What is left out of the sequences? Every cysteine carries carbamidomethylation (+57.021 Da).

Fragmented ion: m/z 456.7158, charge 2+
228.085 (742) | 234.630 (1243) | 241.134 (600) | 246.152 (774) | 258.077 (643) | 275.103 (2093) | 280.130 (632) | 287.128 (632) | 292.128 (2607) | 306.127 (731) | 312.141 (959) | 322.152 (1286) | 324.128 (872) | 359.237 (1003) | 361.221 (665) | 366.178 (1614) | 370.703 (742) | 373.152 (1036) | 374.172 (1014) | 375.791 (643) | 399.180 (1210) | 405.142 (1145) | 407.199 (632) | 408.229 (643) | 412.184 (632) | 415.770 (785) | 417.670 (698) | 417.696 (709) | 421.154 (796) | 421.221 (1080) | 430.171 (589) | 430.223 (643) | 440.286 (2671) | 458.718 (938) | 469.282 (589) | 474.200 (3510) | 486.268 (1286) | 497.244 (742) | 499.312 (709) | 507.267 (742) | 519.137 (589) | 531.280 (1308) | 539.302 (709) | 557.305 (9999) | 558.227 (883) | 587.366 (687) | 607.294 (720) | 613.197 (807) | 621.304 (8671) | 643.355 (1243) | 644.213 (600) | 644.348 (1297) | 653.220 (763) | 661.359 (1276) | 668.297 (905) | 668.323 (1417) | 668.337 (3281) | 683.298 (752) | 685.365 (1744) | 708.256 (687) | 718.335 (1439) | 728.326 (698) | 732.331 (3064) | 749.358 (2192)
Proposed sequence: YQAEVM[+15.9949]R, 99%
PTMs: oxidation on M6; Calculated mass: 911.4171 Da; Share of listed intensity explained: 45%; Bond coverage: 4 of 6; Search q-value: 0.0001; Protein match: Peptidyl-tRNA hydrolase (pth, B8GZU8); Protein positions: 183-189; Neutral mass: 911.417 Da
Ion assignments:
b2-NH3 275.103
b2 292.128
y2 322.152
y6-H2O²⁺ 366.178
y3 421.221
b4-H2O 474.200
y4-CH4SO 486.268
y5-CH4SO 557.305
y5 621.304
y6-CH4SO 685.365
y6-NH3 732.331
y6 749.358

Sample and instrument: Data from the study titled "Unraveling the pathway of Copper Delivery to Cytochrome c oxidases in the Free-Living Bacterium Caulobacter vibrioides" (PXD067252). Sample: Caulobacter vibrioides NA1000. Experimental condition: strain: NA1000; material: whole cells. Digest: trypsin. MS used: timsTOF Pro.